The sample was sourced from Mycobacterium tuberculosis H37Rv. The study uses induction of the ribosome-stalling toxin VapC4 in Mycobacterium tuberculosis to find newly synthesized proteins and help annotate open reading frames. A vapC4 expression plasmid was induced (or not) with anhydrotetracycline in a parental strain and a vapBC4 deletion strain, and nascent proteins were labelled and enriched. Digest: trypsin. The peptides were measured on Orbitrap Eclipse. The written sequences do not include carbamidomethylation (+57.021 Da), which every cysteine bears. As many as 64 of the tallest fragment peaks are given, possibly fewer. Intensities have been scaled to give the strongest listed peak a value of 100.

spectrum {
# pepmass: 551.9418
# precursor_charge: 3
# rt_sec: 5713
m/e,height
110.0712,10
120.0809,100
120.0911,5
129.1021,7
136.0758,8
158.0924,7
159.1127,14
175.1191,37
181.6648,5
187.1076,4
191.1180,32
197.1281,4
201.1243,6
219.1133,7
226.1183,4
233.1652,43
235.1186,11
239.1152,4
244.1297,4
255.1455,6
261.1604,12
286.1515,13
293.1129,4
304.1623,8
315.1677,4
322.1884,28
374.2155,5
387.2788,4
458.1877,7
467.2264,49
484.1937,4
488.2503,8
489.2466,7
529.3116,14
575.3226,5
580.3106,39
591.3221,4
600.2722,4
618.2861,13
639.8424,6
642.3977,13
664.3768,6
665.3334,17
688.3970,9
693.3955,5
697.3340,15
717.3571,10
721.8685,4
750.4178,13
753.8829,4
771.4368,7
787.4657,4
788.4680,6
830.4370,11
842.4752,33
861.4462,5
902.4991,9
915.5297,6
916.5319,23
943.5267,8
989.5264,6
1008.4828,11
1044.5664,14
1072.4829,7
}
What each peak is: 175.1191 [y1] | 322.1884 [y2] | 219.1133 [y3++] | 665.3334 [y5] | 697.3340 [y12++] | 753.8829 [y13++] | 261.1604 [b2] | 158.0924 [y1-NH3] | 233.1652 [a2] | 120.0809 [Imm-F]
Putative peptide: FLGM(ox)VRPGDEVDFR (prob. 0.90)
Elemental formula: C73H112N20O22S | Precursor error: +3.3 ppm | Matched intensity: 34% | Bond coverage: 6 of 13 | From protein: Probable fatty acid synthase Fas (Fatty acid synthetase) (fas, P95029) | Location: 1283-1296 | Species: Mycobacterium tuberculosis
Probably mixed in: FIDPHTILVEDQAR, charge 3, m/z 551.96; its peaks: 374.2155 [y3] | 489.2466 [y4] | 618.2861 [y5] | 717.3571 [y6] | 830.4370 [y7] | 943.5267 [y8]